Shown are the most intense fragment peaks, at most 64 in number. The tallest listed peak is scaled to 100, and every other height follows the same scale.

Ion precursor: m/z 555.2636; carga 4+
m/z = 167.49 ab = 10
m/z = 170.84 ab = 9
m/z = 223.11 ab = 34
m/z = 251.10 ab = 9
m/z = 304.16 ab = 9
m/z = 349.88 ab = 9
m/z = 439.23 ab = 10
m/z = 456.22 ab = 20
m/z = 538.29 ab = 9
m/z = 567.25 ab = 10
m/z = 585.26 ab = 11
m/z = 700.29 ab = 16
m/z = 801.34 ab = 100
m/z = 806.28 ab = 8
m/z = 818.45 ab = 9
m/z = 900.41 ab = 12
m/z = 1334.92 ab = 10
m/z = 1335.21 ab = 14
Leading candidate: YSGGNKGDKGPGSLVTDEGHDK
Probability correct: 0.90
Alternatives: none
Modified residues: none | Formula: C92H144N28O36 | Monoisotopic mass: 2217.0298 Da | Cleavages seen: 6 of 21 | Protein match: Catalase-peroxidase (katG, A0A2J8CR15) | Protein positions: 200-221
What each peak is: {"456.22": "y4", "585.26": "y5", "700.29": "y6", "801.34": "y7", "900.41": "y8", "251.10": "b2", "567.25": "y5-18", "223.11": "a2"}

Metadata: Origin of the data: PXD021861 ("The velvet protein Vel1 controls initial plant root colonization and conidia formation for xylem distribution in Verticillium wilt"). The sample is from Verticillium dahliae JR2. Experimental condition: strain: JR2; material: mycelium; medium: potato dextrose medium; time: 72 h growth; extract: GFP-Trap affinity pull-down. Proteins were digested with trypsin. Analysis was carried out on Q Exactive HF. Fragments with a clear isotope pattern were recalculated as singly charged ions.